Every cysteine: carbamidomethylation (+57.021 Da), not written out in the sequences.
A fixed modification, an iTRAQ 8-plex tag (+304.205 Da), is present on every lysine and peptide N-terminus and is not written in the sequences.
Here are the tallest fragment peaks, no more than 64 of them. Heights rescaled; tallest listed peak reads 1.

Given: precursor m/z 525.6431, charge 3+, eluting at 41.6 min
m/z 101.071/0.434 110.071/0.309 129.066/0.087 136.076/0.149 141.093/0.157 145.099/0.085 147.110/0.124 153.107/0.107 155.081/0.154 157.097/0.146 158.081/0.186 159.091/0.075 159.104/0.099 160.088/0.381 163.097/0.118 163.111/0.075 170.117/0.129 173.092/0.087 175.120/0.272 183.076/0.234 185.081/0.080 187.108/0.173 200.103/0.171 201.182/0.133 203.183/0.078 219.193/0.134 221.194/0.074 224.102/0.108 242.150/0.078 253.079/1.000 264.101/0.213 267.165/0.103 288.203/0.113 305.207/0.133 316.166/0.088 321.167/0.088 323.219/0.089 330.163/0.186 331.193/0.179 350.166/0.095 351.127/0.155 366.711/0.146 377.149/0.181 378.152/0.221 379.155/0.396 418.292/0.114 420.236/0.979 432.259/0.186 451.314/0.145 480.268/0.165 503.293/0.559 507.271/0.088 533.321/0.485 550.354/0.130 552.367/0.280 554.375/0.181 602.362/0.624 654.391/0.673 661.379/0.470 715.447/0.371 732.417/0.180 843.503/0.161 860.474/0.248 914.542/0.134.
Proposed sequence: DIQAQLVASGIR
Estimated confidence: secure
Formula: C61[13C]7H119N20[15N]O21
Calculated monoisotopic mass: 1573.9095 Da
Precursor mass error: -1.3 ppm
Cleavages seen: 10 of 11
Taxon: Penaeus vannamei
Measured neutral mass: 1573.907 Da
Fragment matches:
m/z 101.071/0.434(immonium Q) 110.071/0.309(unassigned) 129.066/0.087(unassigned) 136.076/0.149(unassigned) 141.093/0.157(unassigned) 145.099/0.085(unassigned) 147.110/0.124(unassigned) 153.107/0.107(unassigned) 155.081/0.154(unassigned) 157.097/0.146(unassigned) 158.081/0.186(unassigned) 159.091/0.075(unassigned) 159.104/0.099(unassigned) 160.088/0.381(unassigned) 163.097/0.118(unassigned) 163.111/0.075(unassigned) 170.117/0.129(unassigned) 173.092/0.087(unassigned) 175.120/0.272(y1) 183.076/0.234(unassigned) 185.081/0.080(unassigned) 187.108/0.173(unassigned) 200.103/0.171(unassigned) 201.182/0.133(unassigned) 203.183/0.078(unassigned) 219.193/0.134(unassigned) 221.194/0.074(unassigned) 224.102/0.108(unassigned) 242.150/0.078(unassigned) 253.079/1.000(unassigned) 264.101/0.213(unassigned) 267.165/0.103(unassigned) 288.203/0.113(y2) 305.207/0.133(unassigned) 316.166/0.088(unassigned) 321.167/0.088(unassigned) 323.219/0.089(unassigned) 330.163/0.186(unassigned) 331.193/0.179(unassigned) 350.166/0.095(unassigned) 351.127/0.155(unassigned) 366.711/0.146(unassigned) 377.149/0.181(unassigned) 378.152/0.221(unassigned) 379.155/0.396(unassigned) 418.292/0.114(unassigned) 420.236/0.979(b1) 432.259/0.186(y4) 451.314/0.145(unassigned) 480.268/0.165(unassigned) 503.293/0.559(y5) 507.271/0.088(unassigned) 533.321/0.485(b2) 550.354/0.130(unassigned) 552.367/0.280(unassigned) 554.375/0.181(unassigned) 602.362/0.624(y6) 654.391/0.673(unassigned) 661.379/0.470(b3) 715.447/0.371(y7) 732.417/0.180(b4) 843.503/0.161(y8) 860.474/0.248(b5) 914.542/0.134(y9).

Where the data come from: Taxonomy: Penaeus vannamei. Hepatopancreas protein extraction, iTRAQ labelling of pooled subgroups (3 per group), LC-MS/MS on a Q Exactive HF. Sample details: material: hepatopancreas; treatment: white spot syndrome virus infection; time: 12 h post infection. Digestion was done with trypsin. Analysis was carried out on Q Exactive HF.